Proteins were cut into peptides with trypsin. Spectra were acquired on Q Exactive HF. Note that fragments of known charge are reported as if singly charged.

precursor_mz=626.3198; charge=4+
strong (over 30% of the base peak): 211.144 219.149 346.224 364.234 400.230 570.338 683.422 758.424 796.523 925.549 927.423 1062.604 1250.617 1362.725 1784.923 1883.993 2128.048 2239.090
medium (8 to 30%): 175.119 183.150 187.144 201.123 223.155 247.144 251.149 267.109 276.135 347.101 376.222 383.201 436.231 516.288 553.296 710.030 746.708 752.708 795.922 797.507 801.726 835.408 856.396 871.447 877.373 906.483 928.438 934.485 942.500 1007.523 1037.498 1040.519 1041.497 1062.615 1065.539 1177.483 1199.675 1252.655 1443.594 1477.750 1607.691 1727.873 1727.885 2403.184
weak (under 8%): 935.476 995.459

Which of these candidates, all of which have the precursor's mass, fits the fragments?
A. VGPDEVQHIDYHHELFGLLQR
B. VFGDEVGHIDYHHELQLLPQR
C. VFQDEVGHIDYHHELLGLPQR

Choice C (VFQDEVGHIDYHHELLGLPQR). Ion matches (b and y): 3 for A, 7 for B and 21 for C.

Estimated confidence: 99%
Matched peaks: 175.12 [y1], 400.23 [y3], 570.34 [y5], 683.42 [y6], 925.55 [y8], 1062.60 [y9], 1199.68 [y10], 1362.73 [y11], 1477.75 [y12], 795.92 [y13²⁺], 1727.89 [y14], 1784.92 [y15], 1883.99 [y16], 942.50 [y16²⁺], 2128.05 [y18], 710.03 [y18³⁺], 752.71 [y19³⁺], 2403.18 [y20], 801.73 [y20³⁺], 247.14 [b2], 995.46 [b17²⁺], 383.20 [y3-NH3], 2239.09 [y19-NH3], 219.15 [a2], 183.15 [internal LP-CO], 211.14 [internal LP], 223.16 [internal HI-CO], 251.15 [internal HI], 267.11 [internal HE], 276.14 [internal FQ]